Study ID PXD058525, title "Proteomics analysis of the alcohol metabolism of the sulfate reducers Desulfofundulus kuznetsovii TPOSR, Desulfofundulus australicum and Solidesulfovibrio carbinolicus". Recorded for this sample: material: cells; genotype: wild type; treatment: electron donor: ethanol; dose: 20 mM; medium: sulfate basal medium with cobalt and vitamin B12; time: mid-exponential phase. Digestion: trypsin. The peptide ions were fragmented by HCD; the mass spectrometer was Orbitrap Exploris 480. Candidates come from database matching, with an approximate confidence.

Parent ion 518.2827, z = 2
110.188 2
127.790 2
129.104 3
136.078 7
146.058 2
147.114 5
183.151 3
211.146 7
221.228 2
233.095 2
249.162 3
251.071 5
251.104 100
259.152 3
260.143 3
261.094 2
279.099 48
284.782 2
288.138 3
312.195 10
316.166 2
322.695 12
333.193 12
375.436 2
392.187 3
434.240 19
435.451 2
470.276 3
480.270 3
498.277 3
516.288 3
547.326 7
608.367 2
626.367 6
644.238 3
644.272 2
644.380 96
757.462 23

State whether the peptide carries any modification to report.
No modifications to list.

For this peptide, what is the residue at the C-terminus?
K = lysine.

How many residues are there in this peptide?
The peptide is 8 residues long.

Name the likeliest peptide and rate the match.
  DYLPLTWK - 99%

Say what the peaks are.
y1 147.11
y2 333.19
y3 434.24
y4 547.33
y5 644.38
y5²⁺ 322.70
y6 757.46
b2 279.10
b3 392.19
y1-H2O 129.10
y2-NH3 316.17
y5-H2O 626.37
a2 251.10
internal LP-CO 183.15
internal LP 211.15
internal PLT 312.20
internal PLTW 498.28
immonium Y 136.08